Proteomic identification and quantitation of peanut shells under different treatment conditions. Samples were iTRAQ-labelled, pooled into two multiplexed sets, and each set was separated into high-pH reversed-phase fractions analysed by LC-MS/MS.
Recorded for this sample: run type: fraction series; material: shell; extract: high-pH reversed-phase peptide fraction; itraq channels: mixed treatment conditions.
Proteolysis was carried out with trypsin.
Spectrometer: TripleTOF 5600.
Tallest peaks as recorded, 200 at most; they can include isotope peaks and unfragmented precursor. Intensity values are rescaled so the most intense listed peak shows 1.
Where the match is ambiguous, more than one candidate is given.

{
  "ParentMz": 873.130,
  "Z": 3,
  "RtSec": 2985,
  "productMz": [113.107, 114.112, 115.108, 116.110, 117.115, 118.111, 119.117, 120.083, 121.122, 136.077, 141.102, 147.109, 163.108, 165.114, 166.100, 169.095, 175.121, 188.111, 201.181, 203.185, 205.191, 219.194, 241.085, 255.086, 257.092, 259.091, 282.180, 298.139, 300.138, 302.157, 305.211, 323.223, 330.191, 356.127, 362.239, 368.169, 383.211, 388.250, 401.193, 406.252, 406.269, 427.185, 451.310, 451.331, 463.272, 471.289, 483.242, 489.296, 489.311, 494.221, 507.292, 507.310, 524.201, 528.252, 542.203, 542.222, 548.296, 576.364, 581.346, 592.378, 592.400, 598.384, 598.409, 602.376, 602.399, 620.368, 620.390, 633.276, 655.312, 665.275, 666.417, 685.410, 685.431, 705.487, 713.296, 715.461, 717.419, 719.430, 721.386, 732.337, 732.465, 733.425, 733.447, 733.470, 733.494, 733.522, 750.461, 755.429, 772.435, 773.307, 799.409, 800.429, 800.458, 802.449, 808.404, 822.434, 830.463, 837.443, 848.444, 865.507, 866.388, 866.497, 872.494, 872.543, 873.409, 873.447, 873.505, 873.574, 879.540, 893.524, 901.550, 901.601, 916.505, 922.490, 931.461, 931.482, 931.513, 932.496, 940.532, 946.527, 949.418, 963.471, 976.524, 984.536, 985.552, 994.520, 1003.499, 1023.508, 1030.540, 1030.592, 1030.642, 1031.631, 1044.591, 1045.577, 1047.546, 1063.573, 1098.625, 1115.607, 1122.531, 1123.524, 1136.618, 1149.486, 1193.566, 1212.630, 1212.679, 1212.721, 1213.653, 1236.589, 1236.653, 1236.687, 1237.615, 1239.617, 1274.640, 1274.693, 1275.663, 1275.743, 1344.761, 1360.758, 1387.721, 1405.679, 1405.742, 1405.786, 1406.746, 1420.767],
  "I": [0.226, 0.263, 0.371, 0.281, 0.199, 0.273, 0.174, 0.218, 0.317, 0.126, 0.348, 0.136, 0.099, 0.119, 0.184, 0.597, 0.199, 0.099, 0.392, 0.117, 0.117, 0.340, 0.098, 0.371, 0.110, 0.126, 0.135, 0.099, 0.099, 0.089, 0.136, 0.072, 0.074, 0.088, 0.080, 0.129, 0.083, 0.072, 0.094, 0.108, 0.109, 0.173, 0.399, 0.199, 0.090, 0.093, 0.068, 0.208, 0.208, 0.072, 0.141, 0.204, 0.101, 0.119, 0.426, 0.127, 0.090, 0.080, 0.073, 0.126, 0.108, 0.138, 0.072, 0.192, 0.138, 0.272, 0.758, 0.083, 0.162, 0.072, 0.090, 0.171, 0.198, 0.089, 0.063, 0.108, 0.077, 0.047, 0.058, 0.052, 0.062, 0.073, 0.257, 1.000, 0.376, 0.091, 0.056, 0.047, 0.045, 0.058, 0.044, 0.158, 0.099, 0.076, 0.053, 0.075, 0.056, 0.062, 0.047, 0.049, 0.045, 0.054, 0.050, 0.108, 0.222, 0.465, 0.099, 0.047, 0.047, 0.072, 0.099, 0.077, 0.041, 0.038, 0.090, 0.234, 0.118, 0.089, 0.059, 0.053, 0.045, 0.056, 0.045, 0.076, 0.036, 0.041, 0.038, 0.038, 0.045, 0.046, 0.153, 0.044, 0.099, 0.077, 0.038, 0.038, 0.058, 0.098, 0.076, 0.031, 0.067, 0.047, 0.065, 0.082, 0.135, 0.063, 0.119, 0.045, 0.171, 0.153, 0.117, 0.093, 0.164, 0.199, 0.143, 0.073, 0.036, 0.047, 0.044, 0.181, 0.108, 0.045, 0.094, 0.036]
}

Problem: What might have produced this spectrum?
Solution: (+304.21)-TTILPAEEDMPAIMDSFK(+304.21) [high, 99%]

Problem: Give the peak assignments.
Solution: 733.470 = b4; 620.390 = b3; 451.310 = y1; 115.108 = reporter ion; 121.122 = reporter ion; 116.110 = reporter ion; 118.111 = reporter ion; 114.112 = reporter ion; 931.482 = y5; 113.107 = reporter ion; 489.296 = b2-H2O; 507.310 = b2; 1274.693 = b9; 117.115 = reporter ion; 602.376 = b3-H2O; 119.117 = reporter ion; 685.410 = y3; 598.384 = y2; 305.211 = intact tag; 282.180 = int(LPA); 1212.679 = y8; 592.400 = a3; 406.252 = b1; 1405.742 = b10; 715.461 = b4-H2O; 901.550 = b6; 298.139 = int(PAE); 300.138 = int(MPA); 800.458 = y4; 1115.607 = y7; 1406.746 = b10+i; 581.346 = y2-NH3; 873.574 = a6; 1030.592 = b7; 1387.721 = b10-H2O